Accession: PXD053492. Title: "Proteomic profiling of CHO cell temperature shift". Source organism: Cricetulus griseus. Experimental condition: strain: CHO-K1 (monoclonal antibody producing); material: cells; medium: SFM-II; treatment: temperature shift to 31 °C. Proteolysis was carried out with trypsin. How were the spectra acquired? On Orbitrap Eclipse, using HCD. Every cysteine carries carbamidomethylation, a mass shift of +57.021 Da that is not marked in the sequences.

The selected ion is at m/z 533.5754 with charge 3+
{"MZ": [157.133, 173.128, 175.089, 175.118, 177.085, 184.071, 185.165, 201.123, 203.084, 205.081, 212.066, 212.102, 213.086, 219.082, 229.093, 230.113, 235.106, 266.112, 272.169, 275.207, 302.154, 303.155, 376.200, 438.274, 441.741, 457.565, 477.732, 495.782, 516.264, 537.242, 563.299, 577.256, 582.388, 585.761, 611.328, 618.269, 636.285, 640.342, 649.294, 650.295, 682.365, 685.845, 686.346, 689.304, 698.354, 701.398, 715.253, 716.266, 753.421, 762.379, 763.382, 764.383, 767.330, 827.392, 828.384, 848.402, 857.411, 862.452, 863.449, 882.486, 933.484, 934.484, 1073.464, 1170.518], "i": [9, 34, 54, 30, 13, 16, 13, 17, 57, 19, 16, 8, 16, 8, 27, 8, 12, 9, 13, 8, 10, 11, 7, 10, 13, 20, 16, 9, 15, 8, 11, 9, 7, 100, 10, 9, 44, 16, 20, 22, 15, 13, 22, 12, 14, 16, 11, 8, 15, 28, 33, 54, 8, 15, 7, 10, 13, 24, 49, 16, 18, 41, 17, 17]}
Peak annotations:
275.21  y2
438.27  y3
698.35  y5
827.39  y6
1073.46  y8
1170.52  y9
585.76  y9++
636.29  y10++
229.09  b2
212.07  b2-NH3
Peptide call: NNVTPDMEEMYKK (prob. 0.99)
Modifications: none; Chemical formula: C67H107N17O24S2; Calculated monoisotopic mass: 1597.7116 Da; Share of listed intensity explained: 22%; Bonds covered: 8 of 12; Observed mass: 1597.704 Da